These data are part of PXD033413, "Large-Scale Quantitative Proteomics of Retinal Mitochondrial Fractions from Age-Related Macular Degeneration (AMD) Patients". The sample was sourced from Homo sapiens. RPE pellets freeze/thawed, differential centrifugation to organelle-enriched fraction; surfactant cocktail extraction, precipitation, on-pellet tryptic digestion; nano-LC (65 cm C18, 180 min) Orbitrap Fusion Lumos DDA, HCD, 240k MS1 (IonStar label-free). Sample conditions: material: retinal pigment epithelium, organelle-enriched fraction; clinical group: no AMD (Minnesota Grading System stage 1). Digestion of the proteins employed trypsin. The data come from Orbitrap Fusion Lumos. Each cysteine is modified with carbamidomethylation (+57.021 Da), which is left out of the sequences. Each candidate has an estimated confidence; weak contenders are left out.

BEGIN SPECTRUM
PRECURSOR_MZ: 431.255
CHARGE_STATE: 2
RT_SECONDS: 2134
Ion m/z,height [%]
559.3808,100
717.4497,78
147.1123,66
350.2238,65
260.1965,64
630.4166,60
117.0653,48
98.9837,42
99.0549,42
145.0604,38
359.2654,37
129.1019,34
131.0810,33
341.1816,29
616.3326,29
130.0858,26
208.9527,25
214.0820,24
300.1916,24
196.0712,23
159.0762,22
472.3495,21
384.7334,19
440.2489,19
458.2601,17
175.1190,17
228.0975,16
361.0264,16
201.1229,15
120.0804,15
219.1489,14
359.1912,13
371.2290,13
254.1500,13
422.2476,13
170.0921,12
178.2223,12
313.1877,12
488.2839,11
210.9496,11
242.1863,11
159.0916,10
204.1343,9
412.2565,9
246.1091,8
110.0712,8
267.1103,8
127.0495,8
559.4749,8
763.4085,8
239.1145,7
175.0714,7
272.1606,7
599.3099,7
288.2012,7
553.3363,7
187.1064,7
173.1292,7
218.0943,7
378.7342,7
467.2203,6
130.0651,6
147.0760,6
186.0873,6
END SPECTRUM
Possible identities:
- GSSASLVLK: almost certain, 99%
Molecular formula: C37H68N10O13
Theoretical neutral mass: 860.4967 Da
Explained intensity: 64%
Cleavages seen: 7 of 8
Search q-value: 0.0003
Protein's organism: Homo sapiens
Observed mass: 860.495 Da
Residues the ladder does not order: G1-S2
Assigned peaks:
- y1, 147.1123
- y2, 260.1965
- y3, 359.2654
- y4, 472.3495
- y5, 559.3808
- y6, 630.4166
- y7, 717.4497
- b2, 145.0604
- y1-H2O, 129.1019
- y1-NH3, 130.0858
- y2-H2O, 242.1863
- y7-H2O++, 350.2238
- b2-H2O, 127.0495
- b3-H2O, 214.0820
- a2, 117.0653
- parent-H2O++, 422.2476
- int(SA-CO), 131.0810
- int(SS-CO), 147.0760
- int(SA), 159.0762
- int(SL-CO), 173.1292
- int(SS), 175.0714
- int(SL), 201.1229
- int(SSA-H2O), 228.0975
- int(SSA), 246.1091
- int(ASL-H2O), 254.1500
- int(ASL), 272.1606
- int(SLV), 300.1916
- int(SASL), 359.1912
- int(ASLV), 371.2290